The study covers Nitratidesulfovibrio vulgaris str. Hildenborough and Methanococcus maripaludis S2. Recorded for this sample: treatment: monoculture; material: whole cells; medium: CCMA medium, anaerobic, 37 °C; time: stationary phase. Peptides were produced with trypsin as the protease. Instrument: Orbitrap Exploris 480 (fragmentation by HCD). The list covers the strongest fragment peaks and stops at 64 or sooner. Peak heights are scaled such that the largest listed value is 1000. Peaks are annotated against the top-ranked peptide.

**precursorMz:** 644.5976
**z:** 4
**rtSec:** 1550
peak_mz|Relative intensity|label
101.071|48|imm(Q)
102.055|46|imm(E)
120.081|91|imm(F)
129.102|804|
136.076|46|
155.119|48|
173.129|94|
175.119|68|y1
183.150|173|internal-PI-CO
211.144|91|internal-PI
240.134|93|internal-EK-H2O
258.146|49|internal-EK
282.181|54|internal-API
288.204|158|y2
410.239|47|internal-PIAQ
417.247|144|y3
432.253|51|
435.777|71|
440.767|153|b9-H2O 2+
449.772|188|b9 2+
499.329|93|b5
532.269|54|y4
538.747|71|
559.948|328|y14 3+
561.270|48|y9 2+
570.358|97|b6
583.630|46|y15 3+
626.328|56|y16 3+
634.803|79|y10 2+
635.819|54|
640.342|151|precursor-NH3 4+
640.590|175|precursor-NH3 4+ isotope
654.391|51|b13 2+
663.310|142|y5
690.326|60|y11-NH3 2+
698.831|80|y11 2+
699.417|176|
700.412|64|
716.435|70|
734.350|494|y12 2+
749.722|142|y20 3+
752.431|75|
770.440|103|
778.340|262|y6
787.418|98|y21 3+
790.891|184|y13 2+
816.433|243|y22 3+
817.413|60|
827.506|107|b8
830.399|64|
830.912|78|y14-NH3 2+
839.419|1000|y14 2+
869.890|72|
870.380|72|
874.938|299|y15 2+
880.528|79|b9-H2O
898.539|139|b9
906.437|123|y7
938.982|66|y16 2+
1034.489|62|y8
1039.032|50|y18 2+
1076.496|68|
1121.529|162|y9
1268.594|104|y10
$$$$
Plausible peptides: {"KSIGLAEKAPIAQFSQKDMDELR": "50%", "KSIGLAEKAPIAQFSQKDMDEIR": "50%"}
Observed mass: 2574.361 Da